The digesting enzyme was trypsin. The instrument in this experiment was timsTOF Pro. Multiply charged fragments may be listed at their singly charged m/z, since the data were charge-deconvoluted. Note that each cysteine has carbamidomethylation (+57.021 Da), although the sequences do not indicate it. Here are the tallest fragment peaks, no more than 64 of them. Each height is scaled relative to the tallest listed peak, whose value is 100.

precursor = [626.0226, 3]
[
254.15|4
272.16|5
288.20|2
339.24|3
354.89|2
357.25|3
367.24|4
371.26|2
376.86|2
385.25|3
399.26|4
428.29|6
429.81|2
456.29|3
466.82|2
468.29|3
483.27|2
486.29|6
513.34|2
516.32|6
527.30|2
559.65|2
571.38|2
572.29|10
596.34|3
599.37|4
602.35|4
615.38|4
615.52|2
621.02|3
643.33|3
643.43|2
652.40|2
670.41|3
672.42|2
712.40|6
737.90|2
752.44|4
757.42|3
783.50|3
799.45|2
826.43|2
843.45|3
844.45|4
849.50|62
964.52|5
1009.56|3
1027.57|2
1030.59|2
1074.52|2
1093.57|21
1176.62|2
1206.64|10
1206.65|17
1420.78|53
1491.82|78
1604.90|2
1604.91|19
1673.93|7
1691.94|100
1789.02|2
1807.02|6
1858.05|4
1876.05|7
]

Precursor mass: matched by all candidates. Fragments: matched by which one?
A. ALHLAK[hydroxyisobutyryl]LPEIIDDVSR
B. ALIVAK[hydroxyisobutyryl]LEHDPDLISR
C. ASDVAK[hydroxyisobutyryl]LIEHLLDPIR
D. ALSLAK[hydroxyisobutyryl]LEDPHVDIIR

Option D, ALSLAK[hydroxyisobutyryl]LEDPHVDIIR. b and y ions with a match: 1 for A, 1 for B, 3 for C and 18 for D.

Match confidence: 0.90
Interpreted peaks:
- 254.15: b3-H2O
- 272.16: b3
- 288.20: y2
- 367.24: b4-H2O
- 385.25: b4
- 399.26: internal LAK[hydroxyisobutyryl]
- 428.29: a5
- 456.29: b5
- 486.29: internal SLAK[hydroxyisobutyryl]
- 516.32: y4
- 572.29: internal K[hydroxyisobutyryl]LED
- 615.38: y5
- 652.40: b6-H2O
- 670.41: b6
- 737.90: y12-NH3++
- 752.44: y6
- 783.50: b7
- 849.50: y7
- 964.52: y8
- 1009.56: b9-H2O
- 1027.57: b9
- 1093.57: y9
- 1206.64: y10
- 1420.78: y11
- 1491.82: y12
- 1604.90: y13
- 1673.93: y14-H2O
- 1691.94: y14
- 1876.05: p